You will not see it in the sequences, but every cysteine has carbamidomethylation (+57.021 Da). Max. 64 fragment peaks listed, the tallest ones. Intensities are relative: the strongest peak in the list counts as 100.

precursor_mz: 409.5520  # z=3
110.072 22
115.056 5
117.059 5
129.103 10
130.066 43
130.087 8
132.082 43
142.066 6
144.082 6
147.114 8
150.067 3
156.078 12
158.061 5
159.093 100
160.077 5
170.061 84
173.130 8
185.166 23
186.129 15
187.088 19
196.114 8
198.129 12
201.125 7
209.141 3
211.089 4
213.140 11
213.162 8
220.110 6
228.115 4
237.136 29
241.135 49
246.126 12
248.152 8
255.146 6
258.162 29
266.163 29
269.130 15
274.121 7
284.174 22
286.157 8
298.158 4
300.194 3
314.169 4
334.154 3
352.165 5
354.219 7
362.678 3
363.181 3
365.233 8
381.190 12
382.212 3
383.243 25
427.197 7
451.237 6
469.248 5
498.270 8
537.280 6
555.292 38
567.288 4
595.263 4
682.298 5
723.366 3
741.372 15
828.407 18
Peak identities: 110.072 = imm(H) | 129.103 = y1-H2O | 130.087 = y1-NH3 | 147.114 = y1 | 159.093 = imm(W) | 258.162 = a2 | 266.163 = y2-H2O | 284.174 = y2 | 286.157 = b2 | 300.194 = internal-VLS | 352.165 = internal-DVH | 362.678 = y6-NH3^2+ | 365.233 = y3-H2O | 383.243 = y3 | 498.270 = y4 | 537.280 = y5-H2O | 555.292 = y5 | 723.366 = y6-H2O | 741.372 = y6 | 828.407 = y7
Putative peptide: WVLSWGDVHK, probability 0.99
Mods: none
Formula: C59H83N15O14
Monoisotopic mass: 1225.6244 Da
Protein: Follistatin-related protein 4 (FSTL4, Q6MZW2)
Position in protein: 557-566
Order not shown by the fragments: W1-V2

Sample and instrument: Taxon: Homo sapiens. For these spectra the fragmentation method was HCD.